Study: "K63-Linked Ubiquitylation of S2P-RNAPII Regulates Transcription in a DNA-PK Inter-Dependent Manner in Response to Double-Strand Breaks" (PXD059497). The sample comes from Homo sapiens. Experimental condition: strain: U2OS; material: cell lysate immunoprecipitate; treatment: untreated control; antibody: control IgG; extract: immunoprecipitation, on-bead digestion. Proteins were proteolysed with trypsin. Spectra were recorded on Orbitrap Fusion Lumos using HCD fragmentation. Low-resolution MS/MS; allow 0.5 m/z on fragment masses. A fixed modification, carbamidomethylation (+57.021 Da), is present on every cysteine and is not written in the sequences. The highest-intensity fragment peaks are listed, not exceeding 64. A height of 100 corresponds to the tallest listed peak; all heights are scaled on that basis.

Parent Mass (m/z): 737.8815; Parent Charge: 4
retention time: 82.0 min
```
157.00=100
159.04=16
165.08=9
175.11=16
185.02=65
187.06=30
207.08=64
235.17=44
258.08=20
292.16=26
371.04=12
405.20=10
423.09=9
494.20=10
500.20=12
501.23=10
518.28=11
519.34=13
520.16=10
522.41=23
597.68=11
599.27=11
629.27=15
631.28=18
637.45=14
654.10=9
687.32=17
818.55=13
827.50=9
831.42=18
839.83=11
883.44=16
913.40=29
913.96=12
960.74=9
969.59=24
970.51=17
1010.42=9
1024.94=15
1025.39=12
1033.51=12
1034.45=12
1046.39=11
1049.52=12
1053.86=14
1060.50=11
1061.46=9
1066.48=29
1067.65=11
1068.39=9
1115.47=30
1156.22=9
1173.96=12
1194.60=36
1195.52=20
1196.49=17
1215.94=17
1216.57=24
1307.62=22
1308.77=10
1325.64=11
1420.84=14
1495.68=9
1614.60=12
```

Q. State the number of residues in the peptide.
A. The peptide has 25 residues.

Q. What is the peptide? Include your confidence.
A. ALVSFSDYQIFQELIKGKEDDSFLR (confident)

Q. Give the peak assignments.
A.
157.00: y1-H2O or a2
185.02: b2
1194.60: y10
1115.47: y18++
1066.48: y9
913.40: y15++
969.59: y16++
1216.57: y20++
522.41: y4
1307.62: y11
1195.52: y10 13C
883.44: b8
175.11: y1
1420.84: y12
637.45: y5
1033.51: y17++
1049.52: y9-NH3
500.20: b5-H2O
1067.65: y9 13C
518.28: b5
839.83: y14++
1308.77: y11 13C

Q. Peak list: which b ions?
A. b2, b5 and b8.

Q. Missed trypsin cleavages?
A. Uncut after K16 and K18; total 2.